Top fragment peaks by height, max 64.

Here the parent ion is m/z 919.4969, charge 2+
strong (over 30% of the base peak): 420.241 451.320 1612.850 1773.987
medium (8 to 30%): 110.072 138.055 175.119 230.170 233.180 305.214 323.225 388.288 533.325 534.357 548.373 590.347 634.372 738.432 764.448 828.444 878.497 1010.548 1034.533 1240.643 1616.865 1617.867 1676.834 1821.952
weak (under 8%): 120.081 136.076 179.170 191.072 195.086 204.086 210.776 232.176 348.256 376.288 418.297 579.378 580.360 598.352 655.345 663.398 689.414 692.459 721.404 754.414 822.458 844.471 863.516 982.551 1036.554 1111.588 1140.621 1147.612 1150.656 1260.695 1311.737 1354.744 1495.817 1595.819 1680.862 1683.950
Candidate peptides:
- (+304.21)-DLTSW(+3.99)VTEM(+15.99)K(+304.21) (highly likely)
Mods: a TMTpro tag on the N-terminus, oxidation to kynurenine on W5, oxidation on M9 and a TMTpro tag on K10
Elemental formula: C68[13C]14H134N14[15N]4O26S
Calculated monoisotopic mass: 1836.9788 Da
Error: +0.2 ppm
Matched intensity: 33%
Cleavages seen: 8 of 9
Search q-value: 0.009
Source protein: Spectrin alpha chain, non-erythrocytic 1 (SPTAN1, A0A9F2WB58)
Protein's organism: Python bivittatus
Order not fixed by the main ion series: W5-V6
Annotation: 305.214 intact tag, 420.241 b1, 451.320 y1, 533.325 b2, 534.357 y2-64, 598.352 y2, 634.372 b3, 663.398 y3-64, 721.404 b4, 764.448 y4-64, 828.444 y4, 863.516 y5-64, 982.551 a6, 1010.548 b6, 1111.588 b7, 1140.621 y7-64, 1240.643 b8, 1354.744 y9-64

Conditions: Organism(s): Python bivittatus. The digest was prepared with trypsin. Spectrometer: Q Exactive HF-X. Fragment peaks have been charge-reduced to 1+ wherever their charge could be determined.